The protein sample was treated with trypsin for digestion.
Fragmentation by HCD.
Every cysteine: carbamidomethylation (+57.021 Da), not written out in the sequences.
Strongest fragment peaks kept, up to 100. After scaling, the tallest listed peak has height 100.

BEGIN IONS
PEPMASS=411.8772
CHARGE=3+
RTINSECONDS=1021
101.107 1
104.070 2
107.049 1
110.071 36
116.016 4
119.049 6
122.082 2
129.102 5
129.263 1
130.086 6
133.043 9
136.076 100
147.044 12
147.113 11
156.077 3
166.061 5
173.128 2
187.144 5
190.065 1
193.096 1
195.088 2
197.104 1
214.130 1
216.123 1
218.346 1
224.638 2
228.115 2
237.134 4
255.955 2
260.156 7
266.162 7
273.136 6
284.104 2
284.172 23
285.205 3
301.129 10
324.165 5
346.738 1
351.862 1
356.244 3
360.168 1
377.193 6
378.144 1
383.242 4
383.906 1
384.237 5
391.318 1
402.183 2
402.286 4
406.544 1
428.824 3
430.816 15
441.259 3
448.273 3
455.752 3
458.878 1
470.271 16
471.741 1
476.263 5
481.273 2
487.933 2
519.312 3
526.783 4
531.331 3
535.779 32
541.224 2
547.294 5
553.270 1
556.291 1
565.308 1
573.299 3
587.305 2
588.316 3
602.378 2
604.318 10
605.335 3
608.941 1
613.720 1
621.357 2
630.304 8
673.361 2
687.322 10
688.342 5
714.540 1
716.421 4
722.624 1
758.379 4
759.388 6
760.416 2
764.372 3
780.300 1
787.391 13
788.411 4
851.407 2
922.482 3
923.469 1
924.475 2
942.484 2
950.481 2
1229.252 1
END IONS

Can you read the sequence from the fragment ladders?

The precursor ion at m/z 411.8772 carries charge 3+, so its neutral mass is 1232.610 Da.

Take water plus a proton (19.018) as the start and read the y series from the C-terminus:
y1 147.113: +128.095 = K
y2 284.172: +137.059 = H
y3 383.242: +99.070 = V
y4 470.271: +87.029 = S
y5 630.304: +160.033 = C(+57.02)
y6 687.322: +57.018 = G
Spacing between the final y ion and MH+: 546.30 = an unassigned stretch

b series, read from the N-terminus, beginning at a proton (1.007):
b? 377.193: +376.186 = an unassigned stretch
b? 476.263: +99.070 = V
b? 547.294: +71.031 = A
b? 604.318: +57.024 = G

Together the steps give <gap 376.186>VAGCSVHK, with each open stretch written as its mass.

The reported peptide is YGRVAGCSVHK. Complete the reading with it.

376.186: YGR, 376.186 by calculation
Calculated mass 1232.608 Da; observed 1232.610 Da.

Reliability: 99%
Annotated peaks: 101.107 -> imm(K), 110.071 -> imm(H), 129.102 -> y1-H2O, 130.086 -> y1-NH3, 133.043 -> imm(C(cam)), 136.076 -> imm(Y), 147.113 -> y1, 193.096 -> a2, 214.130 -> internal GR, 237.134 -> internal VH, 266.162 -> y2-H2O, 284.172 -> y2, 324.165 -> internal SVH, 360.168 -> b3-NH3, 377.193 -> b3, 383.242 -> y3, 384.237 -> internal GRVA, 470.271 -> y4, 476.263 -> b4, 535.779 -> y10++, 547.294 -> b5, 604.318 -> b6, 630.304 -> y5, 687.322 -> y6